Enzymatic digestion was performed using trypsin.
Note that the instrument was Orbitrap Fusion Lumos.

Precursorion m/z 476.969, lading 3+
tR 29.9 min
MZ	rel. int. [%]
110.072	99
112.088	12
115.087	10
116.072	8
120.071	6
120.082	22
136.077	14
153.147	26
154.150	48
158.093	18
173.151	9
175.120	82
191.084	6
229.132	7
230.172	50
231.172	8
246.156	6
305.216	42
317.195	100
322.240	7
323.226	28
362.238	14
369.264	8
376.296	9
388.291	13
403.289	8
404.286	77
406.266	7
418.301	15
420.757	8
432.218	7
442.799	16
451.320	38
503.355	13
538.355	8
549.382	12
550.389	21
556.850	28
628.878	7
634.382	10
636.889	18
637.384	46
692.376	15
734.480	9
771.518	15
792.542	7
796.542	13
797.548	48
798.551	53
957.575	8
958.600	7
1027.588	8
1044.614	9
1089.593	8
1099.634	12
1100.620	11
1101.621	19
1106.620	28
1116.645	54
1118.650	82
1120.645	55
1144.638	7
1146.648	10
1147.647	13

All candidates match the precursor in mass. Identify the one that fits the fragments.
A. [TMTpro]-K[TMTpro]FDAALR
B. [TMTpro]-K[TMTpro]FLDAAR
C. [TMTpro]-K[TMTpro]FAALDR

B

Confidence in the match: confident, 99%
Ions assigned: 175.120 (y1), 246.156 (y2), 317.195 (y3), 432.218 (y4), 692.376 (y6), 369.264 (b1++), 442.799 (b2++), 556.850 (b4++), 158.093 (y1-NH3), 229.132 (y2-NH3), 112.088 (immonium R-NH3), 120.082 (immonium F), 305.216 (intact tag)